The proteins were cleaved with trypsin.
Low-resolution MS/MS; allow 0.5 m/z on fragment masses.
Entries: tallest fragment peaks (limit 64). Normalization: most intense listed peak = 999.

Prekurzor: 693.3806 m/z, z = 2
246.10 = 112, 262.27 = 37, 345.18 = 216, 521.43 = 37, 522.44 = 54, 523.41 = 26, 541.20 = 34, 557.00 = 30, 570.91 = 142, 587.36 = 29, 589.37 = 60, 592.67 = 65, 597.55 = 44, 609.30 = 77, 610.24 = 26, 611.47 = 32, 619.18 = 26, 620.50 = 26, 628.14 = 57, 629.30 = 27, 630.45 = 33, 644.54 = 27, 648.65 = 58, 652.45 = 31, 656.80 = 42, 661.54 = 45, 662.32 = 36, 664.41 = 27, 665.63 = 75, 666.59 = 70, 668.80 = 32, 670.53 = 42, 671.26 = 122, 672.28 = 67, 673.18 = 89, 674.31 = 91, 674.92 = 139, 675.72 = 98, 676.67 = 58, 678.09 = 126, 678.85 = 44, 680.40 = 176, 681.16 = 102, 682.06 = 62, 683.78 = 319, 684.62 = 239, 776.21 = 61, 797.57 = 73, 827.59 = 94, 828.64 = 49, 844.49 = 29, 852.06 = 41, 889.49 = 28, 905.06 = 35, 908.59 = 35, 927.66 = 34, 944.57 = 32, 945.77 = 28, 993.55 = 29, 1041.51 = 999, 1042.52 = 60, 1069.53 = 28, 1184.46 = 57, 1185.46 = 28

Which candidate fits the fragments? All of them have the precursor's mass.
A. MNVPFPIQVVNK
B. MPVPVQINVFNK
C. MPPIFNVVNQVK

Choice A (MNVPFPIQVVNK). How many b and y ions does each candidate match? 11 for A, 2 for B and 3 for C.

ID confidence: fairly confident, 90%
Peak identities:
b2: 246.10
b3: 345.18
y10++: 570.91
y5: 587.36
b5: 589.37
y7: 797.57
y8: 944.57
y9: 1041.51
y9 iso1: 1042.52